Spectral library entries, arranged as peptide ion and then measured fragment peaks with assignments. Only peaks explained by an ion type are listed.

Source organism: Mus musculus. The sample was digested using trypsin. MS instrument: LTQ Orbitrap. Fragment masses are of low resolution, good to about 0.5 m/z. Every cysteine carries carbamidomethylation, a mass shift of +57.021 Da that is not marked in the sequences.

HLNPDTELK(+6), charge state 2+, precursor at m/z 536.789
223.18 13 a2
248.29 3 y2-H2O
251.15 45 b2
266.27 20 y2
347.20 28 b3-H2O
365.30 9 b3
366.48 2 b3 iso1
395.27 2 y3
496.40 23 y4
497.39 2 y4 iso1
527.76 39 precursor-H2O^2
577.28 22 b5
578.39 3 b5 iso1
678.39 1 b6
708.36 39 y6
804.54 6 y7-H2O
807.42 46 b7
808.51 7 b7 iso1
822.46 100 y7
823.41 14 y7 iso1
920.50 14 b8
921.52 2 b8 iso1
935.41 25 y8
936.48 5 y8 iso1
Posterior probability: 99%

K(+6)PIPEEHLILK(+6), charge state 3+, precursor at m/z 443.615
135.19 3 y1-H2O
315.34 3 y5^2
345.46 3 b3
370.88 16 y6-H2O^2
379.27 2 y3
379.95 11 y6^2
419.41 3 b7^2
437.37 100 precursor-H2O^3
476.03 4 b8^2
492.92 28 y8^2
532.45 8 b9^2
549.46 4 y9^2
554.38 4 b5-NH3
571.33 8 b5
572.51 1 b5 iso1
580.31 8 b10-NH3^2 or b10-H2O^2
589.00 14 b10^2 or y10-H2O^2
598.07 24 y10^2
984.59 9 y8
985.51 5 y8 iso1
Posterior probability: 99%

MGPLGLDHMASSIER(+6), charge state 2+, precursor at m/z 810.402
286.24 11 b3
310.17 5 y2
371.26 8 a4
510.31 13 y4
541.39 4 a6
569.20 13 b6
570.32 6 b6 iso1
597.52 27 y5
598.51 4 y5 iso1
611.56 28 y11^2
668.36 47 y6
669.40 7 y6 iso1
684.27 10 b7
685.38 5 b7 iso1
707.41 18 y13-H2O^2
716.61 100 y13^2
735.92 12 y14-H2O^2
745.14 32 y14^2
799.40 30 y7
801.67 77 precursor-H2O^2
821.36 10 b8
934.30 6 b9-H2O
936.48 67 y8
937.43 26 y8 iso1
952.43 26 b9
953.51 9 b9 iso1
1023.53 24 b10
1024.54 8 b10 iso1
1033.51 8 y9-H2O
1051.54 59 y9
1052.46 18 y9 iso1
1110.39 9 b11
1164.65 24 y10
1165.57 13 y10 iso1
1203.67 5 y11-H2O
1221.60 45 y11
1222.58 23 y11 iso1
1334.63 5 y12
1439.59 13 b14
1440.62 5 b14 iso1
Posterior probability: 99%

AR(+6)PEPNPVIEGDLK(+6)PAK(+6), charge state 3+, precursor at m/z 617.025
321.33 17 y3
370.80 8 y7^2
384.76 39 b7^2
434.26 41 b8^2
460.29 17 b4
490.99 34 b9^2
555.34 17 b10^2
568.45 17 y5
589.84 23 y11^2
641.54 26 b12^2
654.39 9 b6-NH3
671.44 100 b6
672.47 20 b6 iso1
695.38 12 y13^2
697.86 11 b13^2
740.52 36 y7
741.52 7 y7 iso1
764.86 8 b14^2
799.65 21 y15-H2O^2
808.47 15 y15^2
849.12 16 b16^2
867.57 52 b8
868.58 16 b8 iso1
869.60 53 y8
870.46 8 y8 iso1
980.52 16 b9
982.68 76 y9
983.64 18 y9 iso1
1281.69 9 b12
Posterior probability: 99%

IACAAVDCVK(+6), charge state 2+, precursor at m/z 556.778
345.25 23 b3
412.20 6 y3
464.63 100 y8^2
487.37 26 b5
547.51 89 precursor-H2O^2
586.25 24 b6
626.41 42 y5
697.51 42 y6
701.35 8 b7
768.50 36 y7
928.47 28 y8
960.43 17 b9
Posterior probability: 99%